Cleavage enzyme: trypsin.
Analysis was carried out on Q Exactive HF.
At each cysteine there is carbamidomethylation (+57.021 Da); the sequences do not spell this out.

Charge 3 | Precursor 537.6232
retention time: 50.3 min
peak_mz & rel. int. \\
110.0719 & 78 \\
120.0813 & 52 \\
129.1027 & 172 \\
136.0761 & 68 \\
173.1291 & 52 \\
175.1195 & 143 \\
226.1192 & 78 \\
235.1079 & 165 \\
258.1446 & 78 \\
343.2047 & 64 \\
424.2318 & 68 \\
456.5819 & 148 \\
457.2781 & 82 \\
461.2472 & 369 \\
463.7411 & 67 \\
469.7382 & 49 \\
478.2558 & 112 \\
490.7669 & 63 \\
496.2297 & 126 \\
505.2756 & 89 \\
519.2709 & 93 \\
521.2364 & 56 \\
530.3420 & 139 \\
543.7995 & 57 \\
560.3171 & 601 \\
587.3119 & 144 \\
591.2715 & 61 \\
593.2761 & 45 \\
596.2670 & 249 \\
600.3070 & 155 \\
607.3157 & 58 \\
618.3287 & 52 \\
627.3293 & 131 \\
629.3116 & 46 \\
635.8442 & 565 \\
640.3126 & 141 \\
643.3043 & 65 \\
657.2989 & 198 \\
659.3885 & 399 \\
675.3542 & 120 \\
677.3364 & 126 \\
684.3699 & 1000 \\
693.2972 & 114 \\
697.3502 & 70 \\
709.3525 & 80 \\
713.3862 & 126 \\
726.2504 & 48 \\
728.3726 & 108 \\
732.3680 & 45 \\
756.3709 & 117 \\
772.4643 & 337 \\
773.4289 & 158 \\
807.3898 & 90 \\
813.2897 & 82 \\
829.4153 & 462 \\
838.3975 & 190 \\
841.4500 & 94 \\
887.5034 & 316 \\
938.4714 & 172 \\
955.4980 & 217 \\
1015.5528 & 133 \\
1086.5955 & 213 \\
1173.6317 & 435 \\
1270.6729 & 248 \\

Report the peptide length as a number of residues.
14 residues.

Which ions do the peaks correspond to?
* 175.1195 = y1 +R
* 530.3420 = y4 +QVK
* 659.3885 = y5 +E
* 772.4643 = y6 +L
* 887.5034 = y7 +D
* 1015.5528 = y8 +Q
* 1086.5955 = y9 +A
* 543.7995 = y9^2
* 1173.6317 = y10 +S
* 587.3119 = y10^2
* 1270.6729 = y11 +P
* 635.8442 = y11^2
* 424.2318 = y11^3
* 684.3699 = y12^2 +P
* 456.5819 = y12^3
* 627.3293 = y11-NH3^2
* 675.3542 = y12-H2O^2
* 226.1192 = b2-H2O
* 596.2670 = int PPSAQD

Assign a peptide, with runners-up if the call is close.
  DKPPSAQDLEQVKR - 99%